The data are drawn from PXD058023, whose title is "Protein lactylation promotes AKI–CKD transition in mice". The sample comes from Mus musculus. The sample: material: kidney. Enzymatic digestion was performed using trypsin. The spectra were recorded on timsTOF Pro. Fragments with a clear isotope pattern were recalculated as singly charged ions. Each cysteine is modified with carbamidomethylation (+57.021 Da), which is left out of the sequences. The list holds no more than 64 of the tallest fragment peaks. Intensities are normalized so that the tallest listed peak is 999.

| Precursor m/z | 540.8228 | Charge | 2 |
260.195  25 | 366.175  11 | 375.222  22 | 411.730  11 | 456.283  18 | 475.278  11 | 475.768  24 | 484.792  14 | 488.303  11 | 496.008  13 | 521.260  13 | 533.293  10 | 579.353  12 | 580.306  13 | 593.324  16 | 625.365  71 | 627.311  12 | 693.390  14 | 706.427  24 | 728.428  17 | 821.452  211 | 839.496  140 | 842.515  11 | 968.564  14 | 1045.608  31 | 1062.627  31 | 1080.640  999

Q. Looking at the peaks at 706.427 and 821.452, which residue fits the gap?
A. A gap of 115.025 fits aspartate (D), residue mass 115.027.

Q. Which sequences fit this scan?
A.
* LQK[hydroxyisobutyryl]HLDLK [fairly confident, 90%]

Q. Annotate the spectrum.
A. y2 260.20, y3 375.22, y4 488.30, y5 625.37, y6 839.50, b3 456.28, b5 706.43, b6 821.45, y7-H2O^2 475.28, y7-NH3^2 475.77, precursor 1080.64, internal HLD 366.18, internal K[hydroxyisobutyryl]HLD 580.31

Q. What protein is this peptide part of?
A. Platelet-activating factor acetylhydrolase 2, cytoplasmic (Pafah2, Q8VDG7), residues 355 to 362.

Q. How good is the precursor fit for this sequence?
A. Calculated m/z 540.8242 implies an error of -2.6 ppm.

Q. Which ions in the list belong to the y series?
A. y2, y3, y4, y5 and y6.